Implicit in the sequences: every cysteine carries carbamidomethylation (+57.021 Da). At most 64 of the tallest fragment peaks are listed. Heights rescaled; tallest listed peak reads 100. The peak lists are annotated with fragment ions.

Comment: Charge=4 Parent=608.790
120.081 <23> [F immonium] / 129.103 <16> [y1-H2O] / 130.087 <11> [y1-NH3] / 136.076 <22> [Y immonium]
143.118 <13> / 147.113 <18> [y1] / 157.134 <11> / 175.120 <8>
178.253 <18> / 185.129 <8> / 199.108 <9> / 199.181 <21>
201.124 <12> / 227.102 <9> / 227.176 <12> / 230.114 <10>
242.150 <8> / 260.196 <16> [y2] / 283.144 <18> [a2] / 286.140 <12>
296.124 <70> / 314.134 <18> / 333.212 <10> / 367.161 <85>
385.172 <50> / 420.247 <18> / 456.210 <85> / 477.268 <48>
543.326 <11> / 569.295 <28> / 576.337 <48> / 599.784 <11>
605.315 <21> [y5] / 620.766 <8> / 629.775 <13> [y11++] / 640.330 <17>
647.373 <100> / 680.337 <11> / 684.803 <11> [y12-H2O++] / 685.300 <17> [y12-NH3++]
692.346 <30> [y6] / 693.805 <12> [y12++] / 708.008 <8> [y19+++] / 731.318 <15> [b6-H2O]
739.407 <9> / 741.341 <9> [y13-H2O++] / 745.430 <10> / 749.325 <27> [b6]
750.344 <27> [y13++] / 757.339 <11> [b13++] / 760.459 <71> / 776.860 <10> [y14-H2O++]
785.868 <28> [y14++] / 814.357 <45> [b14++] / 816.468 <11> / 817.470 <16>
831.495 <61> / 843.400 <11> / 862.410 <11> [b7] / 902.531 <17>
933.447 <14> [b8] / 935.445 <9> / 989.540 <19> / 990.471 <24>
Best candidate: FYHETAIAIQVSDNLSSEELK plus a potassium ion in place of a proton (+37.956 Da), site not determined - highly likely

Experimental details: The sample was obtained from Moorella thermoacetica ATCC 39073. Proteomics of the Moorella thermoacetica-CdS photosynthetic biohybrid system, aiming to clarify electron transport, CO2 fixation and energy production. Proteins extracted with 1% SDS and 8 M urea, sonicated, trypsin digested, C18 spin column cleanup; EASY-nano-LC 1200 coupled to Orbitrap Fusion Lumos, DDA, label-free. Conditions of this sample: strain: ATCC 39073. Enzyme: trypsin. Fragmentation: HCD; instrument: Orbitrap Fusion Lumos.